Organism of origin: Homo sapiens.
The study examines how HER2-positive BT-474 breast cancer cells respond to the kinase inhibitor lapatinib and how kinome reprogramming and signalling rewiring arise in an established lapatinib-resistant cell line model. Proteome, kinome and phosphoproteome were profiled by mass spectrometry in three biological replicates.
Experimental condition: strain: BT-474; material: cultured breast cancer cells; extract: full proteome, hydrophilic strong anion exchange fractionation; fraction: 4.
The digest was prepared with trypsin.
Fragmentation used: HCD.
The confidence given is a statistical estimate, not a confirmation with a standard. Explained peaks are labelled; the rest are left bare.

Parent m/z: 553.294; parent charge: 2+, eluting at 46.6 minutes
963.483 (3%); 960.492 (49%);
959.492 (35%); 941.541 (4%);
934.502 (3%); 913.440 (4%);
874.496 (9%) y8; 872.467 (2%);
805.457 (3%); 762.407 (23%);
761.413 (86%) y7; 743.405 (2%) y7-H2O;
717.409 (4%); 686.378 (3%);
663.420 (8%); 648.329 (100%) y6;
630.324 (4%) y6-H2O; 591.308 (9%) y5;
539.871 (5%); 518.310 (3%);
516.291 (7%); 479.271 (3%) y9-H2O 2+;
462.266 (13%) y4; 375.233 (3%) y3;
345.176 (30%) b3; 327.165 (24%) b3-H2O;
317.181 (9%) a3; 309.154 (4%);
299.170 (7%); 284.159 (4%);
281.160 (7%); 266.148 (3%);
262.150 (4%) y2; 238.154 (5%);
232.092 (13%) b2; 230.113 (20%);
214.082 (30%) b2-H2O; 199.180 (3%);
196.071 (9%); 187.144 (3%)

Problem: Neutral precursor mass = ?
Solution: 1104.573 Da, obtained as 2 × (m/z − 1.00728).

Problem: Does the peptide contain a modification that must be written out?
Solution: Yes. Reportable: carbamylation on the N-terminus.

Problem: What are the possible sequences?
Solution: [Carbamyl]-STIIGESISR
Reliability: secure

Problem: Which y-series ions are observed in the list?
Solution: y2, y3, y4, y5, y6, y7 and y8.

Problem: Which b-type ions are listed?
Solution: b2 and b3.

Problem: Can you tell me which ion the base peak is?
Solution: For m/z 648.329, the assignment is y6: the last 6 residues (GESISR), charge 1+.

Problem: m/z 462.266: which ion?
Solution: m/z 462.266: y4, the last 4 residues (SISR), charge 1+.